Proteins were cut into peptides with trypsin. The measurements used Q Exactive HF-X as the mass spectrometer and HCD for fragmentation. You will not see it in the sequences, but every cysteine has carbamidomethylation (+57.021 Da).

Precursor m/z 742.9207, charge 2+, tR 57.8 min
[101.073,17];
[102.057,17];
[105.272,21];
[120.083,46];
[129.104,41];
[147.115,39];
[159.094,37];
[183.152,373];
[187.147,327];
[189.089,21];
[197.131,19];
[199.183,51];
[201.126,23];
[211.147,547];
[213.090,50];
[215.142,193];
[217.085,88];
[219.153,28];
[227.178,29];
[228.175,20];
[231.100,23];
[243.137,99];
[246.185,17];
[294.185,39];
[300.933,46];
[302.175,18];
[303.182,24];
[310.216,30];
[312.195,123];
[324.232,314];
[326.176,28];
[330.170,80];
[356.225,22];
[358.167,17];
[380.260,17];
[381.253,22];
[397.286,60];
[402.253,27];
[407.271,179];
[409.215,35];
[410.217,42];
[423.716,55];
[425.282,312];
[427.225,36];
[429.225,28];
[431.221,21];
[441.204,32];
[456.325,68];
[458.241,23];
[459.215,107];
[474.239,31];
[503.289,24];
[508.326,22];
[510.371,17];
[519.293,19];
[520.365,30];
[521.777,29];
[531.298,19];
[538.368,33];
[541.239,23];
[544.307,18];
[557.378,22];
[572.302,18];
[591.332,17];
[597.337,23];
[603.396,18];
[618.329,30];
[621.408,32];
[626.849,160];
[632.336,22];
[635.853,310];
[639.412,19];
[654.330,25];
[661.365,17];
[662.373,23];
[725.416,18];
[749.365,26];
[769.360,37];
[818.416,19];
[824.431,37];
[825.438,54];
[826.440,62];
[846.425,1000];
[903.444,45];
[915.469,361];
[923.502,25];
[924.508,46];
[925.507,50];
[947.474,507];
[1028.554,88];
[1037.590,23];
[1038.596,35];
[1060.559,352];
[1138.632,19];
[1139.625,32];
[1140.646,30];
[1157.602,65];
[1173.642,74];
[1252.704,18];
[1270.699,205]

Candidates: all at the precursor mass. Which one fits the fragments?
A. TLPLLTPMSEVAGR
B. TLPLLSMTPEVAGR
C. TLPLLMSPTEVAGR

Best fit: A

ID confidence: 99%
Matched peaks: 303.182 y3 | 402.253 y4 | 531.298 y5 | 618.329 y6 | 749.365 y7 | 846.425 y8 | 423.716 y8(2+) | 947.474 y9 | 474.239 y9(2+) | 1060.559 y10 | 1173.642 y11 | 1270.699 y12 | 635.853 y12(2+) | 215.142 b2 | 312.195 b3 | 425.282 b4 | 538.368 b5 | 639.412 b6 | 521.777 y10-H2O(2+) | 626.849 y12-H2O(2+) | 197.131 b2-H2O | 294.185 b3-H2O | 407.271 b4-H2O | 621.408 b6-H2O | 187.147 a2 | 397.286 a4 | 510.371 a5 | 183.152 internal-LP-CO | 199.183 internal-LL-CO | 211.147 internal-LP | 227.178 internal-LL | 324.232 internal-LPL | 102.057 Imm-E
Probable second peptide in the scan: TDIELPWEQLDK [z=2] - 147.115 y1 | 217.085 b2 | 330.170 b3 | 459.215 b4 | 503.289 y4 | 572.302 b5 | 632.336 y5 | 818.416 y6 | 915.469 y7 | 1028.554 y8 | 1157.602 y9